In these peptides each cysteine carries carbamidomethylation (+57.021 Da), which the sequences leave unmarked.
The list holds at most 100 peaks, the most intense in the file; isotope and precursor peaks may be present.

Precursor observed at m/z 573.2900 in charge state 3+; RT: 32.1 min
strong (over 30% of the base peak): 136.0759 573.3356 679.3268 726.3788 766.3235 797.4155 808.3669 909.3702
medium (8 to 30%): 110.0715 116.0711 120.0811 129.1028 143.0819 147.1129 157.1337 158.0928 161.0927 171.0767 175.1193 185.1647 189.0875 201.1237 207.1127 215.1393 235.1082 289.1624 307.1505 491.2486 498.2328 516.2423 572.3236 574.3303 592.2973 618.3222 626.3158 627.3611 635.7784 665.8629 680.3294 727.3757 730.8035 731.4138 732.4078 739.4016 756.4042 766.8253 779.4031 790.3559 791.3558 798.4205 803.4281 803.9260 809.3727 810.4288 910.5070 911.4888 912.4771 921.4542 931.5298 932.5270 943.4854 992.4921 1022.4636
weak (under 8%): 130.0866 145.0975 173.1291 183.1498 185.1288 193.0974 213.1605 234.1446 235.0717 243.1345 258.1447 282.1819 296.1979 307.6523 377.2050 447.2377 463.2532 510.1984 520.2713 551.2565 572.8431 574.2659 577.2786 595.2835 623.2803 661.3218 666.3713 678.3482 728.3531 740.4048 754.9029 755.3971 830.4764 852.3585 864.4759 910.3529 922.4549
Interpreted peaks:
- 147.1129: y1
- 377.2050: y3
- 491.2486: y4
- 592.2973: y5
- 679.3268: y6
- 808.3669: y7
- 921.4542: y8
- 992.4921: y9
- 516.2423: b5
- 307.1505: b6²⁺
- 726.3788: b7
- 797.4155: b8
- 910.5070: b9
- 520.2713: b10²⁺
- 129.1028: y1-H2O
- 130.0866: y1-NH3
- 258.1447: y2-H2O
- 661.3218: y6-H2O
- 790.3559: y7-H2O
- 498.2328: b5-H2O
- 595.2835: b6-H2O
- 779.4031: b8-H2O
- 447.2377: b9-NH3²⁺
- 282.1819: internal-PLA
- 307.6523: b6²⁺ iso1
- 680.3294: y6 iso1
- 727.3757: b7 iso1
- 791.3558: y7-H2O iso1
- 798.4205: b8 iso1
- 809.3727: y7 iso1
- 922.4549: y8 iso1
Best match: KGNDTPLALESTNTEK
Confidence: confident, 99%
Elemental formula: C71H120N20O29; Mass error: -2.8 ppm; Protein match: E3 ubiquitin-protein ligase HUWE1 (HUWE1, Q7Z6Z7); Measured neutral mass: 1716.848 Da; Order not shown by the fragments: K1-T5, T14-E15

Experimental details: The sample was sourced from Homo sapiens. Fragmentation = HCD.